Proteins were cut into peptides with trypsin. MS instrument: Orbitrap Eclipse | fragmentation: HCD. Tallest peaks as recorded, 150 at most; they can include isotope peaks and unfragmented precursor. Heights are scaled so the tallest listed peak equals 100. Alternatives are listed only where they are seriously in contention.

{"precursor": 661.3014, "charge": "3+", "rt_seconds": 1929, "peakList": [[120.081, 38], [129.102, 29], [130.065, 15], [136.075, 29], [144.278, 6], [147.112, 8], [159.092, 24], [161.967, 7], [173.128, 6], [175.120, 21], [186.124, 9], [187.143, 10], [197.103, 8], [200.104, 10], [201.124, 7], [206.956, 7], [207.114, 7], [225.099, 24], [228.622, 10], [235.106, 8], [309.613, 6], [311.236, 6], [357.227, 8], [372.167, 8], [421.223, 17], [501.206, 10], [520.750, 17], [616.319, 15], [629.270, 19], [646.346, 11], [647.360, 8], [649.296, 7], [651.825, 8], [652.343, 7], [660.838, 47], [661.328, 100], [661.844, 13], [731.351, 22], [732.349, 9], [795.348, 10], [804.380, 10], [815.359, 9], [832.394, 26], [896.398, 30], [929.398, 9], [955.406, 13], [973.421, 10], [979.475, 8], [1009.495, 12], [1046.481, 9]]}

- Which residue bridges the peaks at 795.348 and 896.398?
  The difference is 101.050, which corresponds to threonine (T), residue mass 101.048.

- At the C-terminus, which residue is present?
  Arginine [R].

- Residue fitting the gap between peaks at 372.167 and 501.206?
  Observed 129.039, residue mass 129.043, matched to glutamate (E).

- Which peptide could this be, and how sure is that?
  SHFEQWGTLTDC[+57.0215]VVM[+15.9949]R (confidence 0.99)

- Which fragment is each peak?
  imm. F at 120.081, y7 at 896.398, y7-CH4SO at 832.394, b2 at 225.099, imm. W at 159.092, y6-CH4SO at 731.351, y1 at 175.120, b5 at 629.270, y3 at 421.223, b8-H2O at 955.406, b8 at 973.421, b4 at 501.206, y6 at 795.348, y6-CH4SO isotope at 732.349, y3-CH4SO at 357.227, b3 at 372.167, a2 at 197.103

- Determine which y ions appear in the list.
  y1, y3, y6 and y7.

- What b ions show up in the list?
  b2, b3, b4, b5 and b8.

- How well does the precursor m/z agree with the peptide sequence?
  Calculation gives m/z 661.3013, hence an error of +0.1 ppm.